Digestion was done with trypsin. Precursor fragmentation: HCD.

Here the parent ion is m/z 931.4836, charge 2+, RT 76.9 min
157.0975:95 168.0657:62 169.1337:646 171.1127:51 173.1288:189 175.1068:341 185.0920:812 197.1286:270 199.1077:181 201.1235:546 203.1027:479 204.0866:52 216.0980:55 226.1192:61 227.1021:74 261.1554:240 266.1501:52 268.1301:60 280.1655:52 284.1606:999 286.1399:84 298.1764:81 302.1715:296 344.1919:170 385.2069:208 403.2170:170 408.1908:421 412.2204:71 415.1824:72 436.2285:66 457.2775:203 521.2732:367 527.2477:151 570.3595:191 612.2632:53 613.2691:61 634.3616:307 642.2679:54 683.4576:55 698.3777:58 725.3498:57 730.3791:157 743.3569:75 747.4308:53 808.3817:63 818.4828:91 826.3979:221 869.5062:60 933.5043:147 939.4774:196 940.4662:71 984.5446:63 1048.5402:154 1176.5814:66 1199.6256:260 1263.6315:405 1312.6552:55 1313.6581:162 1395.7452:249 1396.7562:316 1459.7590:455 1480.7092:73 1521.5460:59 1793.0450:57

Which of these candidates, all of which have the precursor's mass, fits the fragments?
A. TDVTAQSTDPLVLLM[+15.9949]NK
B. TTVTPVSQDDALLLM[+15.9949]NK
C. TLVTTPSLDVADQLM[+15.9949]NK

TTVTPVSQDDALLLM[+15.9949]NK, choice B. b and y ions matched in the spectrum: 4 for A, 15 for B and 3 for C.

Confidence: very strong, 99%
What each peak is: 169.1337 = int(PV-CO), 171.1127 = int(TP-CO), 173.1288 = int(TV-CO), 175.1068 = a2, 185.0920 = b2-H2O, 197.1286 = int(PV), 199.1077 = int(TP), 201.1235 = int(TV), 203.1027 = b2, 216.0980 = int(SQ), 261.1554 = y2, 280.1655 = int(VTP-H2O), 284.1606 = b3-H2O, 298.1764 = int(VTP), 302.1715 = b3, 344.1919 = y3-CH4SO, 385.2069 = b4-H2O, 403.2170 = b4, 408.1908 = y3, 412.2204 = int(PVSQ), 415.1824 = int(DDAL), 457.2775 = y4-CH4SO, 521.2732 = y4, 527.2477 = int(PVSQD), 570.3595 = y5-CH4SO, 634.3616 = y5, 698.3777 = y13-CH4SO^2, 730.3791 = y13^2, 747.4308 = y6, 818.4828 = y7, 869.5062 = y8-CH4SO, 933.5043 = y8, 1048.5402 = y9, 1176.5814 = y10, 1199.6256 = y11-CH4SO, 1263.6315 = y11, 1395.7452 = y13-CH4SO, 1396.7562 = y13-CH4SO isotope, 1459.7590 = y13